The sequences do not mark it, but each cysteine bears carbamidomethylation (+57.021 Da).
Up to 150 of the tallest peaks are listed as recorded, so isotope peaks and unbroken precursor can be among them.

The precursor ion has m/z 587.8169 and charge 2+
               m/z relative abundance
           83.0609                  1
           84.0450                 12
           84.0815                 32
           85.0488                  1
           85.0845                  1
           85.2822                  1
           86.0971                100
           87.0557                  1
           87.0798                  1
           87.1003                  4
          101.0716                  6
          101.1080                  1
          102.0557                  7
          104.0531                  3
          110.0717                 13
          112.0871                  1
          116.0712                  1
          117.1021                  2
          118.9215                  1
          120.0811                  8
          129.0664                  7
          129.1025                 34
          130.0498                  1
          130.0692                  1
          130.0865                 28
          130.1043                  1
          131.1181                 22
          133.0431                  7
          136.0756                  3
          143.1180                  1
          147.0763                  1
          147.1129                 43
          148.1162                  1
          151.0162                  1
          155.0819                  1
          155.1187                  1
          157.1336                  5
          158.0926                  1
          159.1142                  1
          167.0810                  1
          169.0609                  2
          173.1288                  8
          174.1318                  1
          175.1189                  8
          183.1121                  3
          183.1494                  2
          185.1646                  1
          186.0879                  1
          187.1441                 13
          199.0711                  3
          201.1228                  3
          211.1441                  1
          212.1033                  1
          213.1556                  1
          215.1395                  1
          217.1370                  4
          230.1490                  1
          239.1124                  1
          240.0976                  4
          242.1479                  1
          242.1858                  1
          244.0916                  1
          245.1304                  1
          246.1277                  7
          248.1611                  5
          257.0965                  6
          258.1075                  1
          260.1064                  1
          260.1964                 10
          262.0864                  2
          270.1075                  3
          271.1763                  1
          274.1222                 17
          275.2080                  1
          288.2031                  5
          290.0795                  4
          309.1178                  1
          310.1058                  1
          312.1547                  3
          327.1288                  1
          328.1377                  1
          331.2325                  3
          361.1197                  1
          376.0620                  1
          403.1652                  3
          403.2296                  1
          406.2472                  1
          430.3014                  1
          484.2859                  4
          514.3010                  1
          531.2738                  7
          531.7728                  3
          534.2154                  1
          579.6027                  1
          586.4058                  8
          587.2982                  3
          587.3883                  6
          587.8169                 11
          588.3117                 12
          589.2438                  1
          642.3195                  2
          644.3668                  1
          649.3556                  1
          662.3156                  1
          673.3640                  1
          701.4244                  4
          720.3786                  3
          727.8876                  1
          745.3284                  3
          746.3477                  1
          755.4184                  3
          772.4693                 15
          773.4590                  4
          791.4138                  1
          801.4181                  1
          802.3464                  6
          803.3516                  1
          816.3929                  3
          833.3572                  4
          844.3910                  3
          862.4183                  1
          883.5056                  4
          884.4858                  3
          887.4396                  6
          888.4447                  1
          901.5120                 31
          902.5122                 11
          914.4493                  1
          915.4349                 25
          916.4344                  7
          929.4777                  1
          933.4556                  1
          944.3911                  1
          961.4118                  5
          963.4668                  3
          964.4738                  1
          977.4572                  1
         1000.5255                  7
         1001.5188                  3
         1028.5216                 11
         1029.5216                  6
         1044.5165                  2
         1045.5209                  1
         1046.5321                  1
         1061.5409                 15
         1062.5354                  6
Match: ICEADRVAIK 99%
Modified residues: only the fixed ones | Matched intensity: 66% | Bond coverage: 8 of 9 | Precursor neutral mass: 1173.619 Da
Ion assignments: [(84.05, "immonium E-H2O"), (84.08, "immonium K-NH3"), (85.05, "immonium E-H2O iso1"), (85.08, "immonium K-NH3 iso1"), (86.10, "immonium L/I"), (87.10, "immonium L/I iso1"), (101.11, "immonium K"), (102.06, "immonium E"), (112.09, "immonium R-NH3"), (129.10, "y1-H2O"), (130.09, "y1-NH3"), (133.04, "immonium C(cam)"), (147.11, "y1"), (148.12, "y1 iso1"), (242.19, "y2-H2O"), (246.13, "a2"), (260.20, "y2"), (262.09, "int. CE-CO"), (274.12, "b2"), (290.08, "int. CE"), (331.23, "y3"), (361.12, "int. CEA"), (403.17, "b3"), (430.30, "y4"), (531.27, "y9^2"), (531.77, "y9^2 iso1"), (587.82, "precursor^2"), (701.42, "y6"), (745.33, "b6"), (772.47, "y7"), (844.39, "b7"), (883.51, "y8-H2O"), (884.49, "y8-NH3"), (887.44, "a8"), (888.44, "a8 iso1"), (901.51, "y8"), (902.51, "y8 iso1"), (915.43, "b8"), (916.43, "b8 iso1"), (1000.53, "a9"), (1028.52, "b9"), (1029.52, "b9 iso1"), (1044.52, "y9-NH3"), (1045.52, "y9-NH3 iso1"), (1046.53, "y9-NH3 iso2"), (1061.54, "y9"), (1062.54, "y9 iso1")]

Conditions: Sample origin: Homo sapiens. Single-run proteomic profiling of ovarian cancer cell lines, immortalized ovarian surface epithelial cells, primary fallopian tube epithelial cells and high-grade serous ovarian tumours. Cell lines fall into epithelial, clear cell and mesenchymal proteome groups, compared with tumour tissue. Recorded for this sample: material: cell line; strain: OVCAR5. Proteins were proteolysed with trypsin. MS2 fragmentation method: HCD.